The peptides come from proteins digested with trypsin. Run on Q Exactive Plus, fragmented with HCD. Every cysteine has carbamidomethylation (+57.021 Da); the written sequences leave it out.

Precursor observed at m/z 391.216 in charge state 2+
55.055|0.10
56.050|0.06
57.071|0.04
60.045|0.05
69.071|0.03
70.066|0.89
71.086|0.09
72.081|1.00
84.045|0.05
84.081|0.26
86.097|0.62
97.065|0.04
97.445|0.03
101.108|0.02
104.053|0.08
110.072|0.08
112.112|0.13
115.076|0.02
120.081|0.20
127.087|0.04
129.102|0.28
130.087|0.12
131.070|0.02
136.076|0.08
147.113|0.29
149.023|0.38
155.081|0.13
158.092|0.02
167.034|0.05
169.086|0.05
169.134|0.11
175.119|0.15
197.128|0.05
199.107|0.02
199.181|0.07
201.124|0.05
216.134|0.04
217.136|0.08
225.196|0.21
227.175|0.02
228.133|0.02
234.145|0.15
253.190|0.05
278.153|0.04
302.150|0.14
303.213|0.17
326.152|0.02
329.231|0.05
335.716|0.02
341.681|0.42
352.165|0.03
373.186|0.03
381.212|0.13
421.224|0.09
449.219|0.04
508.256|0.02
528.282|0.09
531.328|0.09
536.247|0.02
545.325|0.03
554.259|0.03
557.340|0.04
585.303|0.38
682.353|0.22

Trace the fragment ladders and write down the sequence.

The precursor at m/z 391.216 with charge 2+ has a neutral mass of 780.417 Da.

The y series goes from the C-terminus, and its starting value is water plus a proton (19.018):
y1 147.113: +128.095 = K
y2 234.145: +87.032 = S
y3 381.212: +147.067 = F
y4 528.282: +147.070 = F
y5 585.303: +57.021 = G
y6 682.353: +97.050 = P
Beyond the last y ion, up to the whole peptide (MH+): 99.07 = V

matched_peptide = VPGFFSK; calculated_mass = 780.417 Da.

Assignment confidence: very strong
Annotated peaks:
147.113  y1
234.145  y2
381.212  y3
528.282  y4
585.303  y5
682.353  y6
341.681  y6^2+
197.128  b2
129.102  y1-18
130.087  y1-17
216.134  y2-18
169.134  a2
127.087  PG-28 internal
155.081  PG internal
302.150  PGF internal
352.165  GFF internal
449.219  PGFF internal
536.247  PGFFS internal
60.045  Imm-S
70.066  Imm-P
72.081  Imm-V
84.081  Imm-K-17
101.108  Imm-K
120.081  Imm-F